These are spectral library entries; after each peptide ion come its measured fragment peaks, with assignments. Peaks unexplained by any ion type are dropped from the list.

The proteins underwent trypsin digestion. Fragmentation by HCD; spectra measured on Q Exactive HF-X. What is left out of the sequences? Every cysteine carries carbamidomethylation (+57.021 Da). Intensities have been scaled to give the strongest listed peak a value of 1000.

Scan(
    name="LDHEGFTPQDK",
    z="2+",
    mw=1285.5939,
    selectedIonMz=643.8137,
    mz=[101.073, 110.073, 129.104, 130.088, 147.115, 201.127, 226.123, 244.098, 244.134, 253.098, 262.143, 267.113, 341.152, 348.172, 366.183, 467.230, 469.248, 487.257, 495.228, 529.756, 578.269, 587.271, 588.312, 634.804, 699.325, 782.365, 792.397, 800.375, 921.440],
    intensity=[85, 475, 657, 190, 506, 80, 138, 111, 309, 138, 316, 215, 152, 100, 419, 66, 93, 752, 290, 1000, 68, 190, 110, 341, 151, 159, 572, 195, 386],
    ann=["immonium Q", "immonium H", "y1-H2O", "y1-NH3", "y1", "a2", "internal PQ", "internal QD", "y2-H2O", "internal DH", "y2", "internal HE", "internal PQD", "b3-H2O", "b3", "a4", "y4-H2O", "y4", "b4", "y9 2+", "y10-H2O 2+", "y10 2+", "y5", "precursor-H2O 2+", "b6", "b7-H2O", "y7", "b7", "y8"]
)
Estimated probability: 99%

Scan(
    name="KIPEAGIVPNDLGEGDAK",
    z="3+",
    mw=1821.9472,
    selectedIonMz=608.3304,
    mz=[129.104, 130.088, 147.115, 201.126, 218.153, 244.096, 298.143, 327.134, 355.167, 390.204, 468.251, 508.245, 567.322, 576.271, 596.351, 681.439, 689.356, 709.434, 780.507, 804.384, 808.503, 918.428, 1015.482],
    intensity=[1000, 235, 656, 174, 567, 166, 153, 483, 186, 194, 594, 843, 405, 710, 405, 251, 289, 843, 201, 264, 536, 224, 749],
    ann=["y1-H2O", "y1-NH3", "y1", "y2-NH3", "y2", "internal GEG", "internal PEA", "internal PND", "internal PEAG", "y4", "internal PEAGI", "y10 2+", "internal PEAGIV", "y6", "b6", "a7", "y7", "b7", "a8", "y8", "b8", "y9", "y10"]
)
Estimated probability: 99%